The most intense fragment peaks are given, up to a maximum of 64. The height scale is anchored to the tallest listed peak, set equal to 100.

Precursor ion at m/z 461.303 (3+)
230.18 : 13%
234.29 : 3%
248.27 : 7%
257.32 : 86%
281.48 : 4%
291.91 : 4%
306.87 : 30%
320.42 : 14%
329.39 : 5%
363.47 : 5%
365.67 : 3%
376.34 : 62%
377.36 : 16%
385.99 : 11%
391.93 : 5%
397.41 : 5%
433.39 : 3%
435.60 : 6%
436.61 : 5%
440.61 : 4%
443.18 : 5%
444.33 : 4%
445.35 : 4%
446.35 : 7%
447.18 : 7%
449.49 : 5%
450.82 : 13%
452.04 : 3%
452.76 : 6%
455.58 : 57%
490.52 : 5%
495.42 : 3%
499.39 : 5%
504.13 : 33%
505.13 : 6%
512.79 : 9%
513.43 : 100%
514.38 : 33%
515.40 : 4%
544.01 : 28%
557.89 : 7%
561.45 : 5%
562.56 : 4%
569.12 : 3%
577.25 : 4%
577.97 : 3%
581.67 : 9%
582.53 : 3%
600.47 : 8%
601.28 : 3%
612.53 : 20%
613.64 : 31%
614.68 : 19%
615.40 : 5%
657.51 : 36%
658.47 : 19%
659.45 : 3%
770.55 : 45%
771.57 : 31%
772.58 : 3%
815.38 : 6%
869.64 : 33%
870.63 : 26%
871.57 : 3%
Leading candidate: [+229.1629]-AVVTGLVHK[+229.1629]
Conf.: 0.99
PTMs: a TMT 6/10/11-plex tag on the N-terminus and a TMT 6/10/11-plex tag on K9
Formula: C58[13C]8H114N14[15N]2O15
Backbone bonds with an ion: 6 of 8
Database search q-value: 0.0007
Protein: Malonate--CoA ligase ACSF3, mitochondrial (ACSF3, Q4G176)
Organism: Homo sapiens
Observed mass: 1380.887 Da
Ions assigned: y2 at 513.43 | y2 2+ at 257.32 | y1 at 376.34 | precursor-H2O 3+ at 455.58 | b6 at 770.55 | b5 at 657.51 | b8 2+ at 504.13 | y2 13C at 514.38 | b7 at 869.64 | y3 2+ at 306.87 | y3 at 612.53 | b5 13C at 658.47 | y1 13C at 377.36 | b5-H2O 2+ at 320.42 | b6 2+ at 385.99 | b4 at 600.47 | y5 2+ at 391.93 | y4 2+ at 363.47 | b3 at 499.39 | b4 13C at 601.28

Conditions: organism=Homo sapiens. The proteins were cleaved with trypsin. How were the spectra acquired? On Orbitrap Fusion Lumos, using CID. Fragments were measured at unit resolution, so match them within 0.5 m/z.